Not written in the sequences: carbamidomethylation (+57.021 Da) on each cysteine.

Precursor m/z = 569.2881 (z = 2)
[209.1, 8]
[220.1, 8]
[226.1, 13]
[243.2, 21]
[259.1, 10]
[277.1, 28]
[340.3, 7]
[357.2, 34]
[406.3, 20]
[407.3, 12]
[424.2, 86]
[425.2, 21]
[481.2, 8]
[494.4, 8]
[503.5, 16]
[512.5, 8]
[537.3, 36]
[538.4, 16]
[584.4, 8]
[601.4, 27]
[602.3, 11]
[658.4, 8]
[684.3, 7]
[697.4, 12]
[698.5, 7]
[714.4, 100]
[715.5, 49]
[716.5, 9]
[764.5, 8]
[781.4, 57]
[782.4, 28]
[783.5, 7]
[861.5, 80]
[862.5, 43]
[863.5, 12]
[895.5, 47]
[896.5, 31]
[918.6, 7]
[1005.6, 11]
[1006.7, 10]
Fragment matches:
220.1,y2
226.1,b2-NH3
243.2,b2
259.1,y3-H2O
277.1,y3
340.3,b3-NH3
357.2,b3
406.3,y4-H2O
424.2,y4
425.2,y4 13C
494.4,b9-H2O^2
503.5,b9^2 or y9-H2O^2
512.5,y9^2
537.3,y5
538.4,y5 13C
584.4,b5-NH3
601.4,b5
602.3,b5 13C
684.3,y6
697.4,b6-NH3
698.5,b6-NH3 13C
714.4,b6
715.5,b6 13C
764.5,y7-NH3
781.4,y7
782.4,y7 13C
861.5,b7
862.5,b7 13C
895.5,y8
896.5,y8 13C
918.6,b8
1005.6,b9
Candidates: {"NKNPFLFGSN": 0.99}
Mods: none
Formula: C52H76N14O15
Theoretical neutral mass: 1136.5615 Da
Mass error: +0.2 ppm
Bond coverage: 9 of 9
Observed mass: 1136.562 Da
Peptide ends: one end was not made by the enzyme
Stretches of unproven order: none

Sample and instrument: The sample: organism: Mus musculus gut microbiota; material: stool; treatment: 15N-labelled diet; mixture: labelled sample plus unlabelled day 0 reference. Proteolysis was carried out with trypsin. Fragmentation was carried out by CID, with LTQ Orbitrap Elite as the instrument. Low-resolution MS/MS; allow 0.5 m/z on fragment masses.